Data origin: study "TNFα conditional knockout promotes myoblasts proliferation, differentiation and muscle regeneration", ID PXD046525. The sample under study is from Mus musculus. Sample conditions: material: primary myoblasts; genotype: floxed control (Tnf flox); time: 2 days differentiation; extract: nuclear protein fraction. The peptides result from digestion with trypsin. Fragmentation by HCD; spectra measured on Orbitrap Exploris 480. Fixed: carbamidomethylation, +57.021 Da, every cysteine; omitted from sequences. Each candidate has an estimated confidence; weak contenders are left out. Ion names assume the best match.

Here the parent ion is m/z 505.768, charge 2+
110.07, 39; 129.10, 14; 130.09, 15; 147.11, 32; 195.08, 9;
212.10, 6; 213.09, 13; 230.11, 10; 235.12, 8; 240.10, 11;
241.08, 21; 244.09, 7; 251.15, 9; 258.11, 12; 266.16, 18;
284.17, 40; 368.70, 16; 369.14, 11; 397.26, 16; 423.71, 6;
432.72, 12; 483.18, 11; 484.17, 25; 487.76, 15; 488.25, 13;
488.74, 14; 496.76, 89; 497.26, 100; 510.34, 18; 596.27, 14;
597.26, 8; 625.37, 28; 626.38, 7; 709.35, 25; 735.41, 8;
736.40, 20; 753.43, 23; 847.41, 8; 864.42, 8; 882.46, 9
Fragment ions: y1 +K (147.11), y2 +H (284.17), y3 +L (397.26), y4 +L (510.34), y5 +D (625.37), y6 +Q (753.43), y7 +E (882.46), b2 +QE (258.11), b7 (864.42), b7^2 (432.72), y1-H2O (129.10), y1-NH3 (130.09), y2-H2O (266.16), y6-H2O (735.41), y6-NH3 (736.40), y6-NH3^2 (368.70), b2-H2O (240.10), b2-NH3 (241.08), b3-NH3 (369.14), b4-H2O (483.18), b4-NH3 (484.17), b5-H2O (596.27), b5-NH3 (597.26), b6-H2O (709.35), b7-H2O^2 (423.71), a2 (230.11), p-H2O^2 (496.76), p-NH3^2 (497.26), internal QD (244.09), internal LH (251.15), H immonium (110.07)
Proposed sequence: QEQDLLHK
How sure: very high, 99%
Other candidates: none in contention
Modifications: none; Cleavages seen: 7 of 7; Stretches of unproven order: none